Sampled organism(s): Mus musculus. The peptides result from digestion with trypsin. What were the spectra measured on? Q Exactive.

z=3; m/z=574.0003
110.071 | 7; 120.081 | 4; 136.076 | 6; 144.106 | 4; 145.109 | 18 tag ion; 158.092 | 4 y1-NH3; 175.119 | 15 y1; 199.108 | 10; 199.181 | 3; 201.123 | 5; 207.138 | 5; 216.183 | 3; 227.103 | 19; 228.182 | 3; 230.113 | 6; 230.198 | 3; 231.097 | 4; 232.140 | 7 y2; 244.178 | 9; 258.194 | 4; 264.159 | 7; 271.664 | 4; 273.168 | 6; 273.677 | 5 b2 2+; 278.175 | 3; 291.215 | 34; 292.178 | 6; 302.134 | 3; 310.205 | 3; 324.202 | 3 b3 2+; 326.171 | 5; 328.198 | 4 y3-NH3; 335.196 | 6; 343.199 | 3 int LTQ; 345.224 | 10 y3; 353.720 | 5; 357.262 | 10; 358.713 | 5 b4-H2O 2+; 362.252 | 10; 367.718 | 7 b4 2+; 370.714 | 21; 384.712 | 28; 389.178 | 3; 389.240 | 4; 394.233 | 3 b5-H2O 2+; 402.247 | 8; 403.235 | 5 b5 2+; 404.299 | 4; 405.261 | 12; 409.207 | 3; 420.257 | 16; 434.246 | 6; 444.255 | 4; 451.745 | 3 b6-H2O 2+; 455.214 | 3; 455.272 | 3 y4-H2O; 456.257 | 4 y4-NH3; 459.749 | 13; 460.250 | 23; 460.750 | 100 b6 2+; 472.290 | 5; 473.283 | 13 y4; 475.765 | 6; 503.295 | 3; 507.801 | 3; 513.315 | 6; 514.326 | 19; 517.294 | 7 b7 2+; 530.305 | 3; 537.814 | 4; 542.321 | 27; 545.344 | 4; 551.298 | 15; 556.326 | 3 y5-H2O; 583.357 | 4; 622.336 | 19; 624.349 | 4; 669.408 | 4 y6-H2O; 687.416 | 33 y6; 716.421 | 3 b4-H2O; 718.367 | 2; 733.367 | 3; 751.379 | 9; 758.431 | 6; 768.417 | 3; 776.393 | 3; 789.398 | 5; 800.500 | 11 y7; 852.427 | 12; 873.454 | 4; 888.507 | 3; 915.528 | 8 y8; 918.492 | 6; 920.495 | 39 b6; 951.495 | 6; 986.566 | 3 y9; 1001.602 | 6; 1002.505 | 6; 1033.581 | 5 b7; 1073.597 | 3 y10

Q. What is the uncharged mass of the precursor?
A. 1718.979 Da, obtained as 3 × (m/z − 1.00728).

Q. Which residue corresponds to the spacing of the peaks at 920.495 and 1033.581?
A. Measured gap 113.086 versus residue mass 113.084: a match to leucine or isoleucine (L/I).

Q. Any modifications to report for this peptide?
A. Yes, the peptide is modified: an iTRAQ 4-plex tag on the N-terminus and an iTRAQ 4-plex tag on K1.

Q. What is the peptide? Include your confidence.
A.
1) (+144.10)-K(+144.10)ETSADILTQIGR - very strong, 99%

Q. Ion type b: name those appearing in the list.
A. b2, b3, b4, b5, b6 and b7.

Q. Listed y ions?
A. y1, y2, y3, y4, y6, y7, y8, y9 and y10.